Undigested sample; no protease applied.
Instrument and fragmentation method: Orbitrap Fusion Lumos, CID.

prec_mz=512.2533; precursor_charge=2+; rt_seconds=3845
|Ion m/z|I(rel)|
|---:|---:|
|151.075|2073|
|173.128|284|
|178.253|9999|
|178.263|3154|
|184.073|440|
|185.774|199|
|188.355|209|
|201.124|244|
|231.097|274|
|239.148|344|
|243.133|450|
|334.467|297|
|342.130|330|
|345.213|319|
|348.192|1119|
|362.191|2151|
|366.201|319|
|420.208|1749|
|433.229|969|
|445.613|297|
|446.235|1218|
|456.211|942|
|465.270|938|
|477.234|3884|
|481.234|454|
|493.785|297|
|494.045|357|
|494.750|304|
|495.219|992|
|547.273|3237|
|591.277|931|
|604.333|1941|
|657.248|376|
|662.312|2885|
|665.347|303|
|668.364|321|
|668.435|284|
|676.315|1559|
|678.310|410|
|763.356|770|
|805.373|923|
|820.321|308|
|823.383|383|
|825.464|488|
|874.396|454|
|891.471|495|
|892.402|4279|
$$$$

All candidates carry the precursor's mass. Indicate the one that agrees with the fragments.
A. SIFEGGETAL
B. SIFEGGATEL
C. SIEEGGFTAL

Result: B, SIFEGGATEL.

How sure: near certain
Ion assignments:
892.402 b9
477.234 b4
547.273 y6
662.312 b7
362.191 y3
676.315 y7
348.192 b3
433.229 y4
591.277 b6
805.373 y8-H2O
763.356 b8
874.396 b9-H2O
243.133 y2-H2O
823.383 y8
173.128 a2
231.097 int TE
201.124 b2